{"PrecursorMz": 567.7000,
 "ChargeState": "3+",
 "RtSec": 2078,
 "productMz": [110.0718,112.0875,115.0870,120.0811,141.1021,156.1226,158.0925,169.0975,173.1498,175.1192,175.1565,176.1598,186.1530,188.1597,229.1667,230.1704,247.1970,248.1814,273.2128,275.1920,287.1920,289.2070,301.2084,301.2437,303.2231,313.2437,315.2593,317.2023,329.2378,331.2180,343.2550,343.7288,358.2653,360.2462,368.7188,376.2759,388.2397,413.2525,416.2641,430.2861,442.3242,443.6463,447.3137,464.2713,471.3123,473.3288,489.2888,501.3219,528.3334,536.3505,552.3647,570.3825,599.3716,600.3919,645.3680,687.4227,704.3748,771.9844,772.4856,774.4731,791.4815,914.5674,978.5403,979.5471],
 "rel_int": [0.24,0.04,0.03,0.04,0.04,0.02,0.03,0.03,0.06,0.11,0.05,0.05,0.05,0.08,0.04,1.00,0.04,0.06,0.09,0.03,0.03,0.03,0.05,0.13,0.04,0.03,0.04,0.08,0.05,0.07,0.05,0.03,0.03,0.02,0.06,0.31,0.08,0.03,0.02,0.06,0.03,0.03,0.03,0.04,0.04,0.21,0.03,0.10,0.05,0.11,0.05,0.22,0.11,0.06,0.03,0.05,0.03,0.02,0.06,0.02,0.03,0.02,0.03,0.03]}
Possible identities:
1. (tmt)-SALVSSK(tmt)PPK(tmt) [very likely, 90%]
Modifications: a TMT 6/10/11-plex tag on the N-terminus, a TMT 6/10/11-plex tag on K7 and a TMT 6/10/11-plex tag on K10
Chemical formula: C69[13C]12H140N15[15N]3O20
Monoisotopic mass: 1700.0805 Da
Precursor error: -1.4 ppm
Matched intensity: 45%
Cleavages seen: 8 of 9
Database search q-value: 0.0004
Organism: Mus musculus
Observed mass: 1700.078 Da
Annotation: 376.2759 y1, 473.3288 y2, 570.3825 y3, 317.2023 b1, 388.2397 b2, 501.3219 b3, 600.3919 b4, 687.4227 b5, 358.2653 y1-H2O, 289.2070 a1, 360.2462 a2, 230.1704 tag ion

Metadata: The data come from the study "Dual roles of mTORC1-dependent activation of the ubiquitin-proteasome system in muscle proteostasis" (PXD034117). Organism: Mus musculus. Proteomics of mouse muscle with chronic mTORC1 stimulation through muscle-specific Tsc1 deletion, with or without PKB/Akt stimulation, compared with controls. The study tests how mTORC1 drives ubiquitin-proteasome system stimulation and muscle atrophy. Experimental condition: material: skeletal muscle. Cleaved with trypsin. What were the spectra measured on? Q Exactive HF.